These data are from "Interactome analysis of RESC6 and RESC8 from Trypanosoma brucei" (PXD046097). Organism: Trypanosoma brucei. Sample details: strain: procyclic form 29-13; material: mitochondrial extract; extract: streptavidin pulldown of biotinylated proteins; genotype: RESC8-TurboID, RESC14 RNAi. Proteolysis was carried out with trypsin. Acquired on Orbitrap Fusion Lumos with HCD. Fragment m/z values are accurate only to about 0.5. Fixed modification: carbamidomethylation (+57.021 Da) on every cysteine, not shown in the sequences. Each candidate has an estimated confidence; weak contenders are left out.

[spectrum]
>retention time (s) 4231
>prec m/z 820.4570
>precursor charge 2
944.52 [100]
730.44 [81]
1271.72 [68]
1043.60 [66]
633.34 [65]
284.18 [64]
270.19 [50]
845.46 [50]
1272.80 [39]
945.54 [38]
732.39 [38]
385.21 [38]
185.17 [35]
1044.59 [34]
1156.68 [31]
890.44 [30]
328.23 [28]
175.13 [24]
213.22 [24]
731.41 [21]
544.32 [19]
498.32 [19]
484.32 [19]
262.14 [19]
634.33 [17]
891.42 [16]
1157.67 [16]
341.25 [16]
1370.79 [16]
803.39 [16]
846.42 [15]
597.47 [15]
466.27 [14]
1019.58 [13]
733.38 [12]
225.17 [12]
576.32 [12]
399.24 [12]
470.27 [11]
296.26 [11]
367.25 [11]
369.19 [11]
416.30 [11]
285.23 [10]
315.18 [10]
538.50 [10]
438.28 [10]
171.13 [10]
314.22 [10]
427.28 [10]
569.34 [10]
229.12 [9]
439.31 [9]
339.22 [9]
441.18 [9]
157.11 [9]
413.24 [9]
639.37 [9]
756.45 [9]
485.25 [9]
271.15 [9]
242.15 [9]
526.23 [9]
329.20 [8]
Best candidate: VGLVDLVVDGEQQLR [almost certain]
Modified residues: none
Chemical formula: C71H122N20O24
Backbone bonds with an ion: 11 of 14
Protein match: Enoyl-CoA delta isomerase 1, mitochondrial (Tb08.30P3.50, Q57V74)
Protein positions: 271-285
Protein's organism: Trypanosoma brucei
Residues the ladder does not order: V1-G2, G10-E11, Q13-L14
Ions assigned: 944.52: y8, 730.44: y6, 1271.72: y11, 1043.60: y9, 270.19: b3, 845.46: y7, 1272.80: y11 M+1, 945.54: y8 M+1, 1044.59: y9 M+1, 1156.68: y10, 175.13: y1, 731.41: y6 M+1, 544.32: y4, 484.32: b5, 1157.67: y10 M+1, 341.25: a4, 1370.79: y12, 846.42: y7 M+1, 597.47: b6, 466.27: b5-H2O, 399.24: y3-NH3, 369.19: b4, 416.30: y3, 569.34: a6, 157.11: b2, 242.15: a3